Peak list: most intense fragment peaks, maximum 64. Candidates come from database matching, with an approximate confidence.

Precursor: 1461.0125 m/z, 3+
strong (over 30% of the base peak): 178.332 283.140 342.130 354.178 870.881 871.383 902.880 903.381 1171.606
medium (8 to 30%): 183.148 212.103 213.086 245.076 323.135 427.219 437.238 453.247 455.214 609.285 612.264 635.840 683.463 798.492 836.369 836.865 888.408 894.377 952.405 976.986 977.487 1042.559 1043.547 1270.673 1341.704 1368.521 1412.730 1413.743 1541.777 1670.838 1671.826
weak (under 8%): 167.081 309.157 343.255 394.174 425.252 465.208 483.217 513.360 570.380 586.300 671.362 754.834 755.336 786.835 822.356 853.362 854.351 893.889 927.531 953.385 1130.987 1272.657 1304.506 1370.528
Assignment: [+229.1629]-LGLGIDEDEVAAEEPNAAVPDEIPPLEGDEDASRM[+15.9949]EEVD
Confidence in the match: 90%
Other candidates: nothing close
From protein: Heat shock protein HSP 90-beta (HSP90AB1, P08238) | Residues: 686-724 | Measured neutral mass: 4380.016 Da | Order taken from the database: G2-L3, P15-I23, P25-E27, G28-D31, A32-D39
Ion assignments: 903.381 (y16++ iso1) | 902.880 (y16++) | 871.383 (y16-CH4SO++ iso1) | 342.130 (int PDE) | 870.881 (y16-CH4SO++) | 283.140 (int PNA) | 354.178 (int PNAA) | 1171.606 (b9+) | 1270.673 (b10+) | 1341.704 (b11+) | 798.492 (b6+) | 455.214 (int PDEI) | 1042.559 (b8+) | 453.247 (int PNAAV) | 1413.743 (b12+ iso1) | 1541.777 (b13+) | 683.463 (b5+) | 1670.838 (b14+) | 894.377 (y16-NH3++) | 609.285 (int PPLEGD) | 437.238 (int EIPP) | 888.408 (y8-CH4SO+) | 1412.730 (b12+) | 952.405 (y8+) | 1368.521 (y12+) | 343.255 (b1+) | 513.360 (b3+) | 854.351 (y15++) | 927.531 (b7+) | 570.380 (b4+) | 822.356 (y15-CH4SO++)

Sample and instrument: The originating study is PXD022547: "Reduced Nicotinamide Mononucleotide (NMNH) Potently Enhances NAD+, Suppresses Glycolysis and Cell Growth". The origin of the sample is Homo sapiens. Experimental condition: material: cultured cells. Digestion was done with trypsin. The peptide ions were fragmented by HCD; the mass spectrometer was Orbitrap Fusion Lumos.